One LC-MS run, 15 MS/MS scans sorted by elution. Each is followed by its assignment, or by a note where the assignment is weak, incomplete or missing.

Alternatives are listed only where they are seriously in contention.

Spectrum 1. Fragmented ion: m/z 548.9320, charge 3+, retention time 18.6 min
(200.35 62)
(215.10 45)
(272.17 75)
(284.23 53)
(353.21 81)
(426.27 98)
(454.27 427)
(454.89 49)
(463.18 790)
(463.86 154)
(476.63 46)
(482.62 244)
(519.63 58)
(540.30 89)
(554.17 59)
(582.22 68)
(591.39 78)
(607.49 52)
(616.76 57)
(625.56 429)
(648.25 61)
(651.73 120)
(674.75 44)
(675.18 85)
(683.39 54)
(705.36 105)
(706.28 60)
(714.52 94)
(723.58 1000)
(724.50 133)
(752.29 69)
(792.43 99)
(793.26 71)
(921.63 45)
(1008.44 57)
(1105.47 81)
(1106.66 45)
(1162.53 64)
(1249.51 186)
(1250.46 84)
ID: AQPVSGPSESGGSGGKDK 0.99
Share of listed intensity explained: 55%
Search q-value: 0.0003
Assigned peaks:
(200.35 62) (b2)
(215.10 45) (unassigned)
(272.17 75) (unassigned)
(284.23 53) (unassigned)
(353.21 81) (y8++)
(426.27 98) (unassigned)
(454.27 427) (unassigned)
(454.89 49) (unassigned)
(463.18 790) (unassigned)
(463.86 154) (unassigned)
(476.63 46) (unassigned)
(482.62 244) (y16+++)
(519.63 58) (unassigned)
(540.30 89) (b6)
(554.17 59) (unassigned)
(582.22 68) (unassigned)
(591.39 78) (y6)
(607.49 52) (unassigned)
(616.76 57) (unassigned)
(625.56 429) (y14++)
(648.25 61) (y7)
(651.73 120) (unassigned)
(674.75 44) (unassigned)
(675.18 85) (y15++)
(683.39 54) (b16-H2O++)
(705.36 105) (y8)
(706.28 60) (unassigned)
(714.52 94) (y16-H2O++)
(723.58 1000) (y16++)
(724.50 133) (unassigned)
(752.29 69) (unassigned)
(792.43 99) (y9)
(793.26 71) (unassigned)
(921.63 45) (y10)
(1008.44 57) (y11)
(1105.47 81) (y12)
(1106.66 45) (y12 isotope)
(1162.53 64) (y13)
(1249.51 186) (y14)
(1250.46 84) (y14 isotope)

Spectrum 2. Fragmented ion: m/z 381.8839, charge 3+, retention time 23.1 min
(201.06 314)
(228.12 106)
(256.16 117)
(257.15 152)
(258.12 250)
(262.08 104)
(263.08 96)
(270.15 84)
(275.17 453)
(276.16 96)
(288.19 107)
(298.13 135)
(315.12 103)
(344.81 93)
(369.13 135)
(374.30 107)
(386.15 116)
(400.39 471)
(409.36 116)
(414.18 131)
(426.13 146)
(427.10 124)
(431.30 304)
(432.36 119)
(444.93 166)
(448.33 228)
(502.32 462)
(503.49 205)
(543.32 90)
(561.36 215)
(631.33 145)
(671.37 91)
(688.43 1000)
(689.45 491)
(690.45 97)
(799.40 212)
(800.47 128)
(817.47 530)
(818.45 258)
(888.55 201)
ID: ALAAEGEAGVKK 0.99
Share of listed intensity explained: 71%
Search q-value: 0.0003
Assigned peaks:
(201.06 314) (unassigned)
(228.12 106) (a3)
(256.16 117) (b3)
(257.15 152) (b6++ or y2-H2O)
(258.12 250) (unassigned)
(262.08 104) (unassigned)
(263.08 96) (unassigned)
(270.15 84) (unassigned)
(275.17 453) (y2)
(276.16 96) (unassigned)
(288.19 107) (unassigned)
(298.13 135) (unassigned)
(315.12 103) (unassigned)
(344.81 93) (y7++)
(369.13 135) (unassigned)
(374.30 107) (y3)
(386.15 116) (b9++)
(400.39 471) (y8-H2O++)
(409.36 116) (y8++)
(414.18 131) (unassigned)
(426.13 146) (unassigned)
(427.10 124) (unassigned)
(431.30 304) (y4)
(432.36 119) (y4 isotope)
(444.93 166) (y9++)
(448.33 228) (unassigned)
(502.32 462) (y5)
(503.49 205) (y5 isotope)
(543.32 90) (unassigned)
(561.36 215) (unassigned)
(631.33 145) (y6)
(671.37 91) (y7-NH3)
(688.43 1000) (y7)
(689.45 491) (y7 isotope)
(690.45 97) (unassigned)
(799.40 212) (y8-H2O)
(800.47 128) (y8-H2O isotope)
(817.47 530) (y8)
(818.45 258) (y8 isotope)
(888.55 201) (y9)

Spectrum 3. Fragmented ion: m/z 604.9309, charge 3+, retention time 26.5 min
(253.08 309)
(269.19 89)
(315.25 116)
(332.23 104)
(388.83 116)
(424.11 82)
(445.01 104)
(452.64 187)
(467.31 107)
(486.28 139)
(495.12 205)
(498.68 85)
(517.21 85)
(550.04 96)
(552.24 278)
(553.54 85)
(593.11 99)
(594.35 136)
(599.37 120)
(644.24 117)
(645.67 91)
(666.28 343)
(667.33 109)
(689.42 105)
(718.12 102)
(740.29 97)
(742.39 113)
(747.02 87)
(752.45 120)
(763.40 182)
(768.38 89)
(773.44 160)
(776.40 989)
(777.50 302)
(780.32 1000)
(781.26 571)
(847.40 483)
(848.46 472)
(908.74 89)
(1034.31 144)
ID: DHGGGAGNNWASGYHQGK 0.99
Share of listed intensity explained: 63%
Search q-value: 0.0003
Assigned peaks:
(253.08 309) (b2)
(269.19 89) (unassigned)
(315.25 116) (unassigned)
(332.23 104) (y3)
(388.83 116) (y7++)
(424.11 82) (b5)
(445.01 104) (unassigned)
(452.64 187) (unassigned)
(467.31 107) (unassigned)
(486.28 139) (unassigned)
(495.12 205) (b6)
(498.68 85) (unassigned)
(517.21 85) (y9++)
(550.04 96) (unassigned)
(552.24 278) (b7)
(553.54 85) (unassigned)
(593.11 99) (unassigned)
(594.35 136) (unassigned)
(599.37 120) (unassigned)
(644.24 117) (unassigned)
(645.67 91) (unassigned)
(666.28 343) (b8)
(667.33 109) (b8 isotope)
(689.42 105) (y6)
(718.12 102) (unassigned)
(740.29 97) (unassigned)
(742.39 113) (unassigned)
(747.02 87) (unassigned)
(752.45 120) (y15++)
(763.40 182) (unassigned)
(768.38 89) (unassigned)
(773.44 160) (unassigned)
(776.40 989) (y7)
(777.50 302) (y7 isotope)
(780.32 1000) (b9)
(781.26 571) (b9 isotope)
(847.40 483) (y8)
(848.46 472) (unassigned)
(908.74 89) (unassigned)
(1034.31 144) (unassigned)

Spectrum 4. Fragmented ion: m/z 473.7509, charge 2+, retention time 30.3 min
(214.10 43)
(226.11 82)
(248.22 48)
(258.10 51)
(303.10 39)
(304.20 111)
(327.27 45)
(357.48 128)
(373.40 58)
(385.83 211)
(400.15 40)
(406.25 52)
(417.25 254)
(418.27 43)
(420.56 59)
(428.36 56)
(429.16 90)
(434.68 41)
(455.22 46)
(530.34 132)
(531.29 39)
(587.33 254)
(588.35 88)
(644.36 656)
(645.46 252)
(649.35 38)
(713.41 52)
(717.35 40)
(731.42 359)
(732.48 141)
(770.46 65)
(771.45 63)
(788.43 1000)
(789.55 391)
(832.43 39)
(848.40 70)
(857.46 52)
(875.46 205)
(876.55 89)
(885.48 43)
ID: ASGSGGLLER 0.99
Share of listed intensity explained: 80%
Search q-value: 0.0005
Assigned peaks:
(214.10 43) (unassigned)
(226.11 82) (unassigned)
(248.22 48) (unassigned)
(258.10 51) (unassigned)
(303.10 39) (b4)
(304.20 111) (y2)
(327.27 45) (unassigned)
(357.48 128) (unassigned)
(373.40 58) (unassigned)
(385.83 211) (y8-H2O++)
(400.15 40) (unassigned)
(406.25 52) (unassigned)
(417.25 254) (y3)
(418.27 43) (y3 isotope)
(420.56 59) (unassigned)
(428.36 56) (unassigned)
(429.16 90) (unassigned)
(434.68 41) (unassigned)
(455.22 46) (unassigned)
(530.34 132) (y4)
(531.29 39) (y4 isotope)
(587.33 254) (y5)
(588.35 88) (y5 isotope)
(644.36 656) (y6)
(645.46 252) (y6 isotope)
(649.35 38) (unassigned)
(713.41 52) (y7-H2O)
(717.35 40) (unassigned)
(731.42 359) (y7)
(732.48 141) (y7 isotope)
(770.46 65) (y8-H2O)
(771.45 63) (unassigned)
(788.43 1000) (y8)
(789.55 391) (y8 isotope)
(832.43 39) (unassigned)
(848.40 70) (unassigned)
(857.46 52) (y9-H2O)
(875.46 205) (y9)
(876.55 89) (y9 isotope)
(885.48 43) (unassigned)

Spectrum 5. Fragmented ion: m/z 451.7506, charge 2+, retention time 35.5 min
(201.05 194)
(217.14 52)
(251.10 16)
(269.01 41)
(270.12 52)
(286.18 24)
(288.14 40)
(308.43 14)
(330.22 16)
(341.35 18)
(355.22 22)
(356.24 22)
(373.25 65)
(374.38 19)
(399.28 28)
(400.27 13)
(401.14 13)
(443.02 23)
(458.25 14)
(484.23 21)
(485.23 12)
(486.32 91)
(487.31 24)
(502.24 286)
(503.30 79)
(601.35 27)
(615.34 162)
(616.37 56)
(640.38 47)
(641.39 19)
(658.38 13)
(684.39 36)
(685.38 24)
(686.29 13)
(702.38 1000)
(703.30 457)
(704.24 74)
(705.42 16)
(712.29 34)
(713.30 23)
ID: SLSIERPT 0.99
Share of listed intensity explained: 79%
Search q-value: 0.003
Species: Arabidopsis thaliana
Assigned peaks:
(201.05 194) (b2)
(217.14 52) (y2)
(251.10 16) (unassigned)
(269.01 41) (unassigned)
(270.12 52) (b3-H2O)
(286.18 24) (unassigned)
(288.14 40) (b3)
(308.43 14) (unassigned)
(330.22 16) (unassigned)
(341.35 18) (unassigned)
(355.22 22) (y3-H2O)
(356.24 22) (unassigned)
(373.25 65) (y3)
(374.38 19) (y3 isotope)
(399.28 28) (unassigned)
(400.27 13) (unassigned)
(401.14 13) (unassigned)
(443.02 23) (unassigned)
(458.25 14) (unassigned)
(484.23 21) (y4-H2O)
(485.23 12) (unassigned)
(486.32 91) (unassigned)
(487.31 24) (unassigned)
(502.24 286) (y4)
(503.30 79) (y4 isotope)
(601.35 27) (unassigned)
(615.34 162) (y5)
(616.37 56) (y5 isotope)
(640.38 47) (unassigned)
(641.39 19) (unassigned)
(658.38 13) (unassigned)
(684.39 36) (y6-H2O)
(685.38 24) (unassigned)
(686.29 13) (unassigned)
(702.38 1000) (y6)
(703.30 457) (y6 isotope)
(704.24 74) (unassigned)
(705.42 16) (unassigned)
(712.29 34) (unassigned)
(713.30 23) (unassigned)

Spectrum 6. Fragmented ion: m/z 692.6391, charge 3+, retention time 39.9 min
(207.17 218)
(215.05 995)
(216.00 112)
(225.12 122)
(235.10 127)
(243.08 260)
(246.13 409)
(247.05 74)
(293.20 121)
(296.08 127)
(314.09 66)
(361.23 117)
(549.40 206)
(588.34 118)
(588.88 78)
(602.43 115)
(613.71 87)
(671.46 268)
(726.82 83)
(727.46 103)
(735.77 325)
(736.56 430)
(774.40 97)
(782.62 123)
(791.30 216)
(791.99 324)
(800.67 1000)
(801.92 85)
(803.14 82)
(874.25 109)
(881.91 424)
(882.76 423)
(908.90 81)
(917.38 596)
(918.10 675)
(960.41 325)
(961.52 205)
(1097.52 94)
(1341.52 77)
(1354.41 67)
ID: EIAYEEDEHGEGDQLDVK 0.99
Share of listed intensity explained: 66%
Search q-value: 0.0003
Assigned peaks:
(207.17 218) (unassigned)
(215.05 995) (a2)
(216.00 112) (unassigned)
(225.12 122) (b2-H2O)
(235.10 127) (unassigned)
(243.08 260) (b2)
(246.13 409) (y2)
(247.05 74) (unassigned)
(293.20 121) (unassigned)
(296.08 127) (b3-H2O)
(314.09 66) (b3)
(361.23 117) (y3)
(549.40 206) (y10++)
(588.34 118) (b5-H2O or y15+++)
(588.88 78) (unassigned)
(602.43 115) (y5)
(613.71 87) (y11++)
(671.46 268) (y12++ or b12-H2O++)
(726.82 83) (y13-H2O++)
(727.46 103) (unassigned)
(735.77 325) (y13++)
(736.56 430) (unassigned)
(774.40 97) (y7)
(782.62 123) (unassigned)
(791.30 216) (y14-H2O++)
(791.99 324) (unassigned)
(800.67 1000) (y14++)
(801.92 85) (b14++)
(803.14 82) (unassigned)
(874.25 109) (unassigned)
(881.91 424) (y15++)
(882.76 423) (unassigned)
(908.90 81) (unassigned)
(917.38 596) (y16++)
(918.10 675) (unassigned)
(960.41 325) (y9)
(961.52 205) (y9 isotope)
(1097.52 94) (y10)
(1341.52 77) (unassigned)
(1354.41 67) (unassigned)

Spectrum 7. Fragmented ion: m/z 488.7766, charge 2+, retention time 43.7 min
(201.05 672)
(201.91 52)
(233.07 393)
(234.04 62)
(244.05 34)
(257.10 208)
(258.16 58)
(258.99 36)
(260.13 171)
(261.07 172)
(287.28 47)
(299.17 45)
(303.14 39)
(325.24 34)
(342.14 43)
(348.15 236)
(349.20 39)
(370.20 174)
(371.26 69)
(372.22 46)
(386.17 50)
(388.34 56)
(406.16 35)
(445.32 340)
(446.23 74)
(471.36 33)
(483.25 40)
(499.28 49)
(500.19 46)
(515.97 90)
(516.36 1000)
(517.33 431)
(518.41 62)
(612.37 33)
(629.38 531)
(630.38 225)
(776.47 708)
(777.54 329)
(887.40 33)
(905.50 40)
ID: AEFIAGQLK 0.99
Share of listed intensity explained: 75%
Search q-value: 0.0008
Species: Arabidopsis thaliana
Assigned peaks:
(201.05 672) (b2)
(201.91 52) (unassigned)
(233.07 393) (unassigned)
(234.04 62) (unassigned)
(244.05 34) (unassigned)
(257.10 208) (unassigned)
(258.16 58) (unassigned)
(258.99 36) (unassigned)
(260.13 171) (y2)
(261.07 172) (unassigned)
(287.28 47) (unassigned)
(299.17 45) (unassigned)
(303.14 39) (unassigned)
(325.24 34) (unassigned)
(342.14 43) (unassigned)
(348.15 236) (b3)
(349.20 39) (unassigned)
(370.20 174) (y3-H2O)
(371.26 69) (unassigned)
(372.22 46) (unassigned)
(386.17 50) (unassigned)
(388.34 56) (y3)
(406.16 35) (unassigned)
(445.32 340) (y4)
(446.23 74) (y4 isotope)
(471.36 33) (unassigned)
(483.25 40) (unassigned)
(499.28 49) (y5-NH3)
(500.19 46) (unassigned)
(515.97 90) (unassigned)
(516.36 1000) (y5)
(517.33 431) (y5 isotope)
(518.41 62) (unassigned)
(612.37 33) (y6-NH3)
(629.38 531) (y6)
(630.38 225) (y6 isotope)
(776.47 708) (y7)
(777.54 329) (y7 isotope)
(887.40 33) (y8-H2O)
(905.50 40) (y8)

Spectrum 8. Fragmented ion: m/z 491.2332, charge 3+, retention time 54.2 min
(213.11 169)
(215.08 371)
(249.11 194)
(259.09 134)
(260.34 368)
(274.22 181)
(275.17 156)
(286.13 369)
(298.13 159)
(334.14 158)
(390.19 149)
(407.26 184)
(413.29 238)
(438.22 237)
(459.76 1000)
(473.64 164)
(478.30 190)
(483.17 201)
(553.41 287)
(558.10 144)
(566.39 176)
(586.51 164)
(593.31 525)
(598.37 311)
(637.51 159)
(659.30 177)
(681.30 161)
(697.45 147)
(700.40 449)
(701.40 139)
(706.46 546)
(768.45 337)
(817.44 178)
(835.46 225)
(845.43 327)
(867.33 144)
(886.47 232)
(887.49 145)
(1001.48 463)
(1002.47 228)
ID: ANDGIDWFDYKK 0.99
Share of listed intensity explained: 24%
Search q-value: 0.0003
Assigned peaks:
(213.11 169) (unassigned)
(215.08 371) (unassigned)
(249.11 194) (unassigned)
(259.09 134) (unassigned)
(260.34 368) (unassigned)
(274.22 181) (unassigned)
(275.17 156) (unassigned)
(286.13 369) (unassigned)
(298.13 159) (unassigned)
(334.14 158) (unassigned)
(390.19 149) (unassigned)
(407.26 184) (unassigned)
(413.29 238) (unassigned)
(438.22 237) (y3)
(459.76 1000) (unassigned)
(473.64 164) (unassigned)
(478.30 190) (unassigned)
(483.17 201) (unassigned)
(553.41 287) (y4)
(558.10 144) (y8++)
(566.39 176) (unassigned)
(586.51 164) (y9++)
(593.31 525) (unassigned)
(598.37 311) (unassigned)
(637.51 159) (unassigned)
(659.30 177) (unassigned)
(681.30 161) (unassigned)
(697.45 147) (unassigned)
(700.40 449) (y5)
(701.40 139) (y5 isotope)
(706.46 546) (unassigned)
(768.45 337) (unassigned)
(817.44 178) (unassigned)
(835.46 225) (unassigned)
(845.43 327) (unassigned)
(867.33 144) (unassigned)
(886.47 232) (y6)
(887.49 145) (y6 isotope)
(1001.48 463) (y7)
(1002.47 228) (y7 isotope)

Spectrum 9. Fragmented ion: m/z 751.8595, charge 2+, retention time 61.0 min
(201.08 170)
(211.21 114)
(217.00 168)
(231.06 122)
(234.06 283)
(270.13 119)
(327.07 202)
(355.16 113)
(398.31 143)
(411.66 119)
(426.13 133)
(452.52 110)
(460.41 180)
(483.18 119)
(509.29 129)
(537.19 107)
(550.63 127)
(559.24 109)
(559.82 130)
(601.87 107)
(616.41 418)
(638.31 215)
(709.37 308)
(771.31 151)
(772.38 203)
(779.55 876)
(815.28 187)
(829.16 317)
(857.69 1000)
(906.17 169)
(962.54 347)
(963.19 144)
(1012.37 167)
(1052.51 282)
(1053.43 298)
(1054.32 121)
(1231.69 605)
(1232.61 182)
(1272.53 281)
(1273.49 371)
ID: HSNVAEAIDDYGVL 0.90
Share of listed intensity explained: 17%
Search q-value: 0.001
Assigned peaks:
(201.08 170) (unassigned)
(211.21 114) (unassigned)
(217.00 168) (unassigned)
(231.06 122) (y2)
(234.06 283) (unassigned)
(270.13 119) (y3-H2O)
(327.07 202) (unassigned)
(355.16 113) (b7++)
(398.31 143) (unassigned)
(411.66 119) (unassigned)
(426.13 133) (unassigned)
(452.52 110) (unassigned)
(460.41 180) (unassigned)
(483.18 119) (unassigned)
(509.29 129) (b5)
(537.19 107) (unassigned)
(550.63 127) (unassigned)
(559.24 109) (unassigned)
(559.82 130) (unassigned)
(601.87 107) (unassigned)
(616.41 418) (unassigned)
(638.31 215) (b6)
(709.37 308) (b7)
(771.31 151) (unassigned)
(772.38 203) (unassigned)
(779.55 876) (unassigned)
(815.28 187) (unassigned)
(829.16 317) (unassigned)
(857.69 1000) (unassigned)
(906.17 169) (unassigned)
(962.54 347) (unassigned)
(963.19 144) (unassigned)
(1012.37 167) (unassigned)
(1052.51 282) (b10)
(1053.43 298) (unassigned)
(1054.32 121) (unassigned)
(1231.69 605) (unassigned)
(1232.61 182) (unassigned)
(1272.53 281) (b12)
(1273.49 371) (unassigned)

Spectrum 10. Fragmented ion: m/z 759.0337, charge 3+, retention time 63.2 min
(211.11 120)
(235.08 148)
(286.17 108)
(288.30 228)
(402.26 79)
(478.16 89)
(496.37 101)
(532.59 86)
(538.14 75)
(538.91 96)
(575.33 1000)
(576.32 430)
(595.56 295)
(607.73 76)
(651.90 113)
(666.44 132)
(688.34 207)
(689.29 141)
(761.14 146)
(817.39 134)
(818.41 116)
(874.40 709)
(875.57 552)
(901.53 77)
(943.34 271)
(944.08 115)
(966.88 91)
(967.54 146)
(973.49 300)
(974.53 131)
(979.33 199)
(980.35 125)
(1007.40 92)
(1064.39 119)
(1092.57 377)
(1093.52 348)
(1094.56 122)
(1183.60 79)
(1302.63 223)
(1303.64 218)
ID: DFQSDDRDLPLVGEIPSSER 0.99
Share of listed intensity explained: 67%
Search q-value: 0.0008
Assigned peaks:
(211.11 120) (unassigned)
(235.08 148) (a2)
(286.17 108) (y2-H2O)
(288.30 228) (y5++)
(402.26 79) (unassigned)
(478.16 89) (b4 or y4)
(496.37 101) (unassigned)
(532.59 86) (unassigned)
(538.14 75) (unassigned)
(538.91 96) (unassigned)
(575.33 1000) (y5)
(576.32 430) (y5 isotope)
(595.56 295) (b10++)
(607.73 76) (unassigned)
(651.90 113) (b11++)
(666.44 132) (unassigned)
(688.34 207) (y6)
(689.29 141) (unassigned)
(761.14 146) (unassigned)
(817.39 134) (y7)
(818.41 116) (unassigned)
(874.40 709) (y8)
(875.57 552) (unassigned)
(901.53 77) (unassigned)
(943.34 271) (y17++ or b17++)
(944.08 115) (unassigned)
(966.88 91) (unassigned)
(967.54 146) (unassigned)
(973.49 300) (y9)
(974.53 131) (y9 isotope)
(979.33 199) (b8)
(980.35 125) (b8 isotope)
(1007.40 92) (y18++)
(1064.39 119) (unassigned)
(1092.57 377) (b9)
(1093.52 348) (unassigned)
(1094.56 122) (unassigned)
(1183.60 79) (y11)
(1302.63 223) (b11)
(1303.64 218) (b11 isotope)

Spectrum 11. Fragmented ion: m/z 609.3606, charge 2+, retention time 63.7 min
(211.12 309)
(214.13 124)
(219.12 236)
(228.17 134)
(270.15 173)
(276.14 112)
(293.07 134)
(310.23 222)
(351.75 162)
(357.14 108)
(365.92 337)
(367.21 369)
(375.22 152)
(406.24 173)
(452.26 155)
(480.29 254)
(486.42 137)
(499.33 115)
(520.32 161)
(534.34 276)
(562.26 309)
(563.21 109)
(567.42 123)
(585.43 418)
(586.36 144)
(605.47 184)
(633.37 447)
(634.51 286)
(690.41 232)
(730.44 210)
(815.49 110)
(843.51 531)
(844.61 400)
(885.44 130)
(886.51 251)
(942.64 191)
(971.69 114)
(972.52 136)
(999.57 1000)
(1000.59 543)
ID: VKEYIPIVGIS 0.99
Share of listed intensity explained: 56%
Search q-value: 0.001
Assigned peaks:
(211.12 309) (b2-NH3)
(214.13 124) (unassigned)
(219.12 236) (y2)
(228.17 134) (b2)
(270.15 173) (unassigned)
(276.14 112) (y3)
(293.07 134) (unassigned)
(310.23 222) (unassigned)
(351.75 162) (unassigned)
(357.14 108) (b3)
(365.92 337) (b6++)
(367.21 369) (unassigned)
(375.22 152) (y4)
(406.24 173) (unassigned)
(452.26 155) (unassigned)
(480.29 254) (unassigned)
(486.42 137) (unassigned)
(499.33 115) (unassigned)
(520.32 161) (b4)
(534.34 276) (unassigned)
(562.26 309) (unassigned)
(563.21 109) (unassigned)
(567.42 123) (y6-H2O)
(585.43 418) (y6)
(586.36 144) (y6 isotope)
(605.47 184) (unassigned)
(633.37 447) (b5)
(634.51 286) (unassigned)
(690.41 232) (unassigned)
(730.44 210) (b6)
(815.49 110) (a7)
(843.51 531) (b7)
(844.61 400) (unassigned)
(885.44 130) (unassigned)
(886.51 251) (unassigned)
(942.64 191) (b8)
(971.69 114) (unassigned)
(972.52 136) (y9-H2O)
(999.57 1000) (b9)
(1000.59 543) (b9 isotope)

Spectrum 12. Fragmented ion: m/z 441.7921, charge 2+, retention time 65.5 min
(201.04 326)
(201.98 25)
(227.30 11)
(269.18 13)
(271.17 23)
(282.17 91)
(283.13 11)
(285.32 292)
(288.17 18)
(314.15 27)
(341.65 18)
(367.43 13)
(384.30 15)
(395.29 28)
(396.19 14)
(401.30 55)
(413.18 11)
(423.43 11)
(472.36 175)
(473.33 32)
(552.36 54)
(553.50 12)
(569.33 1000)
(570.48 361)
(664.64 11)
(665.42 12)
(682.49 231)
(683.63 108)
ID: SLLPALLR 0.99
Share of listed intensity explained: 91%
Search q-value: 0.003
Assigned peaks:
(201.04 326) (b2)
(201.98 25) (unassigned)
(227.30 11) (unassigned)
(269.18 13) (unassigned)
(271.17 23) (y2-NH3)
(282.17 91) (unassigned)
(283.13 11) (unassigned)
(285.32 292) (y5++)
(288.17 18) (y2)
(314.15 27) (b3)
(341.65 18) (unassigned)
(367.43 13) (unassigned)
(384.30 15) (unassigned)
(395.29 28) (unassigned)
(396.19 14) (unassigned)
(401.30 55) (y3)
(413.18 11) (unassigned)
(423.43 11) (unassigned)
(472.36 175) (y4)
(473.33 32) (y4 isotope)
(552.36 54) (y5-NH3)
(553.50 12) (y5-NH3 isotope)
(569.33 1000) (y5)
(570.48 361) (y5 isotope)
(664.64 11) (unassigned)
(665.42 12) (unassigned)
(682.49 231) (y6)
(683.63 108) (y6 isotope)

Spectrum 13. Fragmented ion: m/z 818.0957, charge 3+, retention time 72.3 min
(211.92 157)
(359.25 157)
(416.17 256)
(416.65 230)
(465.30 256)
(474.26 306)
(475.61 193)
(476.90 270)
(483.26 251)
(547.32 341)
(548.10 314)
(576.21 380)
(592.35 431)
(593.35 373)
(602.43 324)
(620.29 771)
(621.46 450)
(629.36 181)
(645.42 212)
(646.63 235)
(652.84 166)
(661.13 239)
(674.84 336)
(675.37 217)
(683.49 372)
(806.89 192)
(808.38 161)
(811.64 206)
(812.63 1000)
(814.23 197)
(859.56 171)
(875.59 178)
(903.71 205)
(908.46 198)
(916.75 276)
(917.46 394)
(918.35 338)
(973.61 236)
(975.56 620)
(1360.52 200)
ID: LSSSLSRIASSETASVSAPSASSLR with an M+1 precursor 0.25 / another sequence or form 0.75
Assigned peaks:
(211.92 157) (unassigned)
(359.25 157) (y7++)
(416.17 256) (unassigned)
(416.65 230) (unassigned)
(465.30 256) (unassigned)
(474.26 306) (unassigned)
(475.61 193) (unassigned)
(476.90 270) (unassigned)
(483.26 251) (unassigned)
(547.32 341) (unassigned)
(548.10 314) (unassigned)
(576.21 380) (unassigned)
(592.35 431) (unassigned)
(593.35 373) (unassigned)
(602.43 324) (unassigned)
(620.29 771) (y6)
(621.46 450) (unassigned)
(629.36 181) (unassigned)
(645.42 212) (unassigned)
(646.63 235) (unassigned)
(652.84 166) (unassigned)
(661.13 239) (unassigned)
(674.84 336) (unassigned)
(675.37 217) (unassigned)
(683.49 372) (unassigned)
(806.89 192) (unassigned)
(808.38 161) (unassigned)
(811.64 206) (unassigned)
(812.63 1000) (unassigned)
(814.23 197) (unassigned)
(859.56 171) (unassigned)
(875.59 178) (y9)
(903.71 205) (unassigned)
(908.46 198) (unassigned)
(916.75 276) (b19++)
(917.46 394) (unassigned)
(918.35 338) (unassigned)
(973.61 236) (y20-H2O++)
(975.56 620) (unassigned)
(1360.52 200) (unassigned)

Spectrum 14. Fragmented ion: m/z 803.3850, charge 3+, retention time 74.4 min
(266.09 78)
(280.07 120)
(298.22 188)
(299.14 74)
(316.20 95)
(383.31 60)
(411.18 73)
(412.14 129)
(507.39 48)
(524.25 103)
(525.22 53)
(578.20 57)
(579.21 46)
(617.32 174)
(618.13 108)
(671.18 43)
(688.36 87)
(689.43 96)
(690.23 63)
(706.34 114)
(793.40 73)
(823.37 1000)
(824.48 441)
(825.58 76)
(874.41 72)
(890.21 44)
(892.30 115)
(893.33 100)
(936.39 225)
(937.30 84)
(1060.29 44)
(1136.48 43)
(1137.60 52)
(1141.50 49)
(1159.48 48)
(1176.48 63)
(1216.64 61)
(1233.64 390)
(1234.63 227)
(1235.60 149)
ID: QYVDEAWPSVPSILPSDAYDR 0.90
Share of listed intensity explained: 65%
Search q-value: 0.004
Assigned peaks:
(266.09 78) (unassigned)
(280.07 120) (unassigned)
(298.22 188) (unassigned)
(299.14 74) (unassigned)
(316.20 95) (unassigned)
(383.31 60) (unassigned)
(411.18 73) (unassigned)
(412.14 129) (y7++)
(507.39 48) (unassigned)
(524.25 103) (y4)
(525.22 53) (unassigned)
(578.20 57) (unassigned)
(579.21 46) (unassigned)
(617.32 174) (y11++ or b5-H2O)
(618.13 108) (unassigned)
(671.18 43) (unassigned)
(688.36 87) (b6-H2O)
(689.43 96) (unassigned)
(690.23 63) (unassigned)
(706.34 114) (b6)
(793.40 73) (b14++)
(823.37 1000) (y7)
(824.48 441) (y7 isotope)
(825.58 76) (unassigned)
(874.41 72) (b7-H2O)
(890.21 44) (unassigned)
(892.30 115) (b7)
(893.33 100) (unassigned)
(936.39 225) (y8)
(937.30 84) (y8 isotope)
(1060.29 44) (b19++)
(1136.48 43) (y10)
(1137.60 52) (unassigned)
(1141.50 49) (unassigned)
(1159.48 48) (unassigned)
(1176.48 63) (unassigned)
(1216.64 61) (y11-NH3)
(1233.64 390) (y11)
(1234.63 227) (y11 isotope)
(1235.60 149) (unassigned)

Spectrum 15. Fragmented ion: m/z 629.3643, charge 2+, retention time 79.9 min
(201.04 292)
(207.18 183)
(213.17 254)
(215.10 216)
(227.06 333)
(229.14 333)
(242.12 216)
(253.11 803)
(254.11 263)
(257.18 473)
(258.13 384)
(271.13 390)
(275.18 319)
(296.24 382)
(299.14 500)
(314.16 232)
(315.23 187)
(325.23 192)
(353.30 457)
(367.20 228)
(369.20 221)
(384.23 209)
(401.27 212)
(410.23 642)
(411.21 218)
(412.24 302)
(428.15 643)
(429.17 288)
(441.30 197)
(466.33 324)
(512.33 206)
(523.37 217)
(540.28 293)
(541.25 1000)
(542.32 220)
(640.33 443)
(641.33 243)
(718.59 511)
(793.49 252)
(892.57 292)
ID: AGAVLQPGVVLSF 0.99
Share of listed intensity explained: 29%
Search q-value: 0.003
Assigned peaks:
(201.04 292) (unassigned)
(207.18 183) (unassigned)
(213.17 254) (unassigned)
(215.10 216) (unassigned)
(227.06 333) (unassigned)
(229.14 333) (unassigned)
(242.12 216) (unassigned)
(253.11 803) (y2)
(254.11 263) (unassigned)
(257.18 473) (unassigned)
(258.13 384) (unassigned)
(271.13 390) (a4)
(275.18 319) (unassigned)
(296.24 382) (unassigned)
(299.14 500) (b4)
(314.16 232) (unassigned)
(315.23 187) (unassigned)
(325.23 192) (unassigned)
(353.30 457) (unassigned)
(367.20 228) (unassigned)
(369.20 221) (unassigned)
(384.23 209) (a5)
(401.27 212) (unassigned)
(410.23 642) (unassigned)
(411.21 218) (unassigned)
(412.24 302) (b5)
(428.15 643) (unassigned)
(429.17 288) (unassigned)
(441.30 197) (unassigned)
(466.33 324) (unassigned)
(512.33 206) (a6)
(523.37 217) (b6-NH3)
(540.28 293) (b6)
(541.25 1000) (unassigned)
(542.32 220) (unassigned)
(640.33 443) (unassigned)
(641.33 243) (unassigned)
(718.59 511) (y7)
(793.49 252) (b9)
(892.57 292) (b10)

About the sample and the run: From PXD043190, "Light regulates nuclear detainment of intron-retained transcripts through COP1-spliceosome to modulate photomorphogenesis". Species of origin: Arabidopsis thaliana. Conditions of this sample: genotype: DCS5 overexpression (YFP tag); treatment: immunoprecipitation bait DCS5 (YFP tag). The protease here was trypsin. Measured on Orbitrap Fusion (HCD). Fragment tolerance: 0.5 m/z.